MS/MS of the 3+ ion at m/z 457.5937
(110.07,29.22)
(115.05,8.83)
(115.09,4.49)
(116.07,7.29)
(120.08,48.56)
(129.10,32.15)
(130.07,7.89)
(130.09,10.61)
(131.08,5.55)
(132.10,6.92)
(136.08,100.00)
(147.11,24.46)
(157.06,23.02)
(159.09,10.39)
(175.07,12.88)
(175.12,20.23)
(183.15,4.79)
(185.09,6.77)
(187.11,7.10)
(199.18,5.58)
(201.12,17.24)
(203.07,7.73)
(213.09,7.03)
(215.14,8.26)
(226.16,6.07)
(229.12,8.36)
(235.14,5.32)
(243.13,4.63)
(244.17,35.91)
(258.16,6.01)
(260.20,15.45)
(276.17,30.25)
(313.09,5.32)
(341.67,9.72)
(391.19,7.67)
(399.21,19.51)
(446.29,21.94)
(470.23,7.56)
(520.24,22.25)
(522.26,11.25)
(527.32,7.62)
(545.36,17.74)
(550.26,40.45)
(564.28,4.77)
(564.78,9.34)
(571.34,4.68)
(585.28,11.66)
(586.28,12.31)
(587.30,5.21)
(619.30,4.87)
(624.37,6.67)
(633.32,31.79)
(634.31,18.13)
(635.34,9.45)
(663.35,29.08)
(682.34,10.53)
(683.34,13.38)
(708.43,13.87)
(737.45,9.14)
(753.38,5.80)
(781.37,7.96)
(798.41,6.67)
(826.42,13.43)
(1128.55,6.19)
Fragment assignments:
* 147.11 = y1
* 260.20 = y2
* 446.29 = y4
* 545.36 = y5
* 708.43 = y6
* 258.16 = b2
* 550.26 = b4
* 663.35 = b5
* 129.10 = y1-H2O
* 130.09 = y1-NH3
* 215.14 = y4-NH3 2+
* 136.08 = immonium Y
Proposed peptide: TRYEIYVSVLK
Confidence: 99%
Chemical formula: C64H103N15O18; Calculated mass: 1369.7606 Da; Matched intensity: 34%; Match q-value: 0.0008; Species: Mus musculus

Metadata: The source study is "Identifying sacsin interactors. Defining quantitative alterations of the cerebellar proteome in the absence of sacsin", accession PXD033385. Species listed for the study: Homo sapiens and Mus musculus. The sample: strain: C57BL/6; material: cerebellum; genotype: Sacs knockout; extract: whole tissue lysate (8 M urea); method: Orbitrap Exploris 480. Proteolysis was carried out with trypsin. Tandem mass spectra were obtained by HCD.